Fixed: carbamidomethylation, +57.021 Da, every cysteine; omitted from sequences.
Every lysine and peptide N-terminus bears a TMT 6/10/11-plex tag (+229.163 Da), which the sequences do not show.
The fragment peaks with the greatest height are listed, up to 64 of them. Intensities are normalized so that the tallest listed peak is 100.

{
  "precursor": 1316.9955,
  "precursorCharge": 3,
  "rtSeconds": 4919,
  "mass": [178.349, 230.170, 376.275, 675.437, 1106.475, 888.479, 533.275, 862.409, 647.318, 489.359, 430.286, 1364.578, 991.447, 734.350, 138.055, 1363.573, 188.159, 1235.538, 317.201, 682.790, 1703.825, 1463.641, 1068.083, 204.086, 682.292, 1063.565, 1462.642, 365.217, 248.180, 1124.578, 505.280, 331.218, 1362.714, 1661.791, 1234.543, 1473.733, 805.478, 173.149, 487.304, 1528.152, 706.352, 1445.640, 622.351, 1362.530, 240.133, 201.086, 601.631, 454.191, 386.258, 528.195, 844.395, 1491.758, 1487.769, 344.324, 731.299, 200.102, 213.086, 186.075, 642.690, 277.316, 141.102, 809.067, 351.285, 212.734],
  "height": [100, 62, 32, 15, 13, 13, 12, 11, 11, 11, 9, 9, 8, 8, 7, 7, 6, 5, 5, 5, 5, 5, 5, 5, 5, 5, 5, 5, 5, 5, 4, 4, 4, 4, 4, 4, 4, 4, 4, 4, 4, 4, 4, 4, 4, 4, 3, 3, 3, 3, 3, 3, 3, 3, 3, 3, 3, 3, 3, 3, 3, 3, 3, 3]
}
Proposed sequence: none found
Neutral mass: 3947.965 Da

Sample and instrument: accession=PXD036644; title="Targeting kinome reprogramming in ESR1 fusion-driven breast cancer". Species in the dataset: Homo sapiens and Mus musculus. Experimental condition: material: patient-derived xenograft tumor; clinical group: ER-positive breast cancer; fraction: 04. The digest was prepared with trypsin. Instrument = LTQ Orbitrap; fragmentation = HCD.